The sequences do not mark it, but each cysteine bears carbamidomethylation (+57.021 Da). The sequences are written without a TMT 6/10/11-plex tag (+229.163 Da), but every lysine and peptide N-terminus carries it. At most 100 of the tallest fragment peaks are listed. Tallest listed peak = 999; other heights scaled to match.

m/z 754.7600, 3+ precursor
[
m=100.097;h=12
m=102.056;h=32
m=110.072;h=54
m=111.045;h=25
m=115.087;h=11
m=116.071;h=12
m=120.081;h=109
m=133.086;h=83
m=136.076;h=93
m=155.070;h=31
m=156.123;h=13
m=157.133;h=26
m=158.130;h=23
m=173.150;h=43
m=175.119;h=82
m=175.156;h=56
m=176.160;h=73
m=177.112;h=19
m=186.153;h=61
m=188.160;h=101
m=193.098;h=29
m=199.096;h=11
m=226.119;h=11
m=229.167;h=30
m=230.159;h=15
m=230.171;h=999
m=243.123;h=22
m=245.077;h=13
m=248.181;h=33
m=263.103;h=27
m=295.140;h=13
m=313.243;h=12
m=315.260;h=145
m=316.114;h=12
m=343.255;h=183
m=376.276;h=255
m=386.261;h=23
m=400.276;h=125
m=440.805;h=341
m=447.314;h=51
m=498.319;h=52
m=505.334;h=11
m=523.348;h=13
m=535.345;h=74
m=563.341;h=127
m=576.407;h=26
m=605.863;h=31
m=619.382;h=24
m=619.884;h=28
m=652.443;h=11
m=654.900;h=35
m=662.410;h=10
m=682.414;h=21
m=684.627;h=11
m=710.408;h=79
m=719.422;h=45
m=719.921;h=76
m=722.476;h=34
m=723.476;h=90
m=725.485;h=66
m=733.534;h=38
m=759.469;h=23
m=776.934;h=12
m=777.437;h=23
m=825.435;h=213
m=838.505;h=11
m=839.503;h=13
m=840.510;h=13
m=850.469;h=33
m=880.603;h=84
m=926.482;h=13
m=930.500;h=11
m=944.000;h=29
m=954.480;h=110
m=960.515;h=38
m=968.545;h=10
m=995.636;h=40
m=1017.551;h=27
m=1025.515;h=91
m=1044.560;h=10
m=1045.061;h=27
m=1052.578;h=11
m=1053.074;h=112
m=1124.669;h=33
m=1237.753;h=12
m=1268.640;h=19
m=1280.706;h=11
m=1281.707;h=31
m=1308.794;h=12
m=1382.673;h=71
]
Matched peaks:
102.056 imm E
120.081 imm F
136.076 imm Y
230.171 whole tag
245.077 int DE
263.103 int FD
315.260 a1
316.114 int DEA
343.255 b1
376.276 y1
400.276 b2
440.805 y3++
498.319 y4++
505.334 int FK
535.345 a3
563.341 b3
619.382 y6++
619.884 y6++ isotope
654.900 y7++
682.414 a4
710.408 b4
719.422 y8++
719.921 y8++ isotope
733.534 y2
776.934 y9++
777.437 y9++ isotope
825.435 b5
850.469 y10++
880.603 y3
926.482 a6
944.000 b12++
954.480 b6
960.515 y12++
995.636 y4
1025.515 b7
1124.669 y5
1237.753 y6
1308.794 y7
1382.673 b10
Interpretation: LGYFDEALEDFKK
Est. probability: 99%
Mass error: +1.3 ppm; Intensity explained: 70%; Bonds covered: 12 of 12; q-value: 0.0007; Source protein: Tetratricopeptide repeat protein 32 (Ttc32, Q9DAC7); Precursor neutral mass: 2261.258 Da; Residues the ladder does not order: none

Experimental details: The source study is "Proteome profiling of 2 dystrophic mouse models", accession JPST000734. The sample is from Mus musculus. Experimental condition: strain: C57BL/6 background; material: tibialis anterior muscle; health: mixed: healthy and Duchenne muscular dystrophy models; multiplexed genotypes: wild type, mdx, mdx52 (3 mice each); fraction: IEF fraction 42. The enzyme used for digestion was trypsin. Run on Q Exactive, fragmented with HCD.